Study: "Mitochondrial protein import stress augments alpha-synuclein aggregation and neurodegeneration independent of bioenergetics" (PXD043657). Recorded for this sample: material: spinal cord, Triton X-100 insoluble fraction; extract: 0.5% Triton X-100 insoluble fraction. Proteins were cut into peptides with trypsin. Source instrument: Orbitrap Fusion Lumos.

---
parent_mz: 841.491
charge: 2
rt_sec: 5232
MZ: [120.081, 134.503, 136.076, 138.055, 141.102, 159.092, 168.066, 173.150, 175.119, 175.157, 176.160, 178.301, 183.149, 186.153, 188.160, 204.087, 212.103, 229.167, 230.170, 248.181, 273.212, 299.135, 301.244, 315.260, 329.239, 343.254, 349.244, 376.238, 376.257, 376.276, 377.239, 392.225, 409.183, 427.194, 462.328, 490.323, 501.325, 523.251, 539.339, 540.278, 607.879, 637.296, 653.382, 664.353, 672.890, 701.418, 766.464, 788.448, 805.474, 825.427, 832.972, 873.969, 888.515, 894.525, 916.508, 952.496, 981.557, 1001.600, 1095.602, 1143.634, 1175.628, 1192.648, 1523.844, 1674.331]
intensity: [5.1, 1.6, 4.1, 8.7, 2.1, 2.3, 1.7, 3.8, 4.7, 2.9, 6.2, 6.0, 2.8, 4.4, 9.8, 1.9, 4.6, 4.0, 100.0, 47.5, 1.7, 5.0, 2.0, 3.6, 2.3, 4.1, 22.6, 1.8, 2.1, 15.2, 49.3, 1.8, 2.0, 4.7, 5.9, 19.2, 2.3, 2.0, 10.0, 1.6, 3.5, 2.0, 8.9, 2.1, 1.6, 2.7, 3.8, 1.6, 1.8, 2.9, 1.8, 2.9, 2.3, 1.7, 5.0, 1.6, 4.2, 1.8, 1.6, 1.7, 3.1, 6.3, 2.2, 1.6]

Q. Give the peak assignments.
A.
376.276 y1 +K[+229.1629]
539.339 y2 +Y
653.382 y3 +N
766.464 y4 +L
894.525 y5 +Q
981.557 y6 +S
1095.602 y7 +N
1192.648 y8 +P
377.239 b1 +[+229.1629]-F
490.323 b2 +L
701.418 b4 +PN
788.448 b5 +S
916.508 b6 +Q
1143.634 b8 +LN
1175.628 y8-NH3
349.244 a1
462.328 a2
888.515 a6
832.972 p-NH3^2+
299.135 int(PNS)
427.194 int(PNSQ)
540.278 int(PNSQL)
120.081 imm F
136.076 imm Y
230.170 intact tag

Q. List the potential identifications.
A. [+229.1629]-FLPNSQLNYK[+229.1629] - 99%

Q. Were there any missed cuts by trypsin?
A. Missed cleavages: none.

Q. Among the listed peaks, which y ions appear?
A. y1, y2, y3, y4, y5, y6, y7 and y8.

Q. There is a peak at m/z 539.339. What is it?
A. The annotation at m/z 539.339 is y2, which stands for the last 2 residues (YK), charge 1+.

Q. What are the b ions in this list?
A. b1, b2, b4, b5, b6 and b8.